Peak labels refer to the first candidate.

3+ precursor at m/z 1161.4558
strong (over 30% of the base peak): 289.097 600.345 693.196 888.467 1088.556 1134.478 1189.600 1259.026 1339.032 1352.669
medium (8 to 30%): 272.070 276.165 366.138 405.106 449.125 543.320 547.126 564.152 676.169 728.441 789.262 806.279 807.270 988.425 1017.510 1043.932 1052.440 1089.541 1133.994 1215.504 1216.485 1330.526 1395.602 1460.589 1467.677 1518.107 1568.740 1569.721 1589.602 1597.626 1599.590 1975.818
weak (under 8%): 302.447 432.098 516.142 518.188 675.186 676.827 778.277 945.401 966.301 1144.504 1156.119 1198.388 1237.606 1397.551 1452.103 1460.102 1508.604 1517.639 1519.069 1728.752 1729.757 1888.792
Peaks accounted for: y2 +TR at 276.165, y5 +PQV at 600.345, y6 +K at 728.441, y7 +C(+57.02) at 888.467, y8 +E at 1017.510, y9 +A at 1088.556, y10 +T at 1189.600, y11 +Y at 1352.669, y11²⁺ at 676.827, y12 +D at 1467.677, y13 +T at 1568.740, y14 +C(+57.02) at 1728.752, y15 +C(+57.02) at 1888.792, y16 +S at 1975.818, y16²⁺ at 988.425, y17²⁺ +Q at 1052.440, y18²⁺ +Y at 1133.994, y19²⁺ +Y at 1215.504, y20²⁺ +S at 1259.026, y21²⁺ +C(+57.02) at 1339.032, y22²⁺ +L at 1395.602, y23²⁺ +E at 1460.102, y24²⁺ +D at 1517.639, y25²⁺ +C(+57.02) at 1597.626, b2 +C(+57.02)Q at 289.097, b3 +C(+57.02) at 449.125, b4 +D at 564.152, b5 +E at 693.196, b6 +L at 806.279, b7 +C(+57.02) at 966.301, y17-NH3²⁺ at 1043.932, y21-NH3²⁺ at 1330.526, y24-H2O²⁺ at 1508.604, b2-NH3 at 272.070, b3-NH3 at 432.098, b4-NH3 at 547.126, b5-H2O at 675.186, b5-NH3 at 676.169, b6-NH3 at 789.262, b9-H2O at 1198.388, int(C(+57.02)DE) at 405.106, int(C(+57.02)DEL) at 518.188, y14+i at 1729.757
Interpretation: C(+57.02)QC(+57.02)DELC(+57.02)SYYQSC(+57.02)C(+57.02)TDYTAEC(+57.02)KPQVTR
Est. probability: 0.99
Lower-ranked matches: n/a
Modifications: carbamidomethylation on C1, carbamidomethylation on C3, carbamidomethylation on C7, carbamidomethylation on C13, carbamidomethylation on C14 and carbamidomethylation on C21 | Molecular formula: C139H212N40O53S6 | Calculated mass: 3481.3448 Da | Error: +0.2 ppm | Intensity explained: 78% | Backbone bonds with an ion: 22 of 26 | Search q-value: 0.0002 | Source protein: Vitronectin (VTN, P04004) | Position in protein: 38-64 | Neutral mass: 3481.346 Da | Order taken from the database: C1-Q2, P23-V25, T26-R27

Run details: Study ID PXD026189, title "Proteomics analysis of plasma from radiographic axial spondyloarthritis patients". The biological source of the sample is Homo sapiens. The sample: material: depleted plasma; treatment: adalimumab; clinical group: axial spondyloarthritis, responder. Proteolysis was carried out with trypsin. Tandem mass spectra were obtained on Q Exactive HF.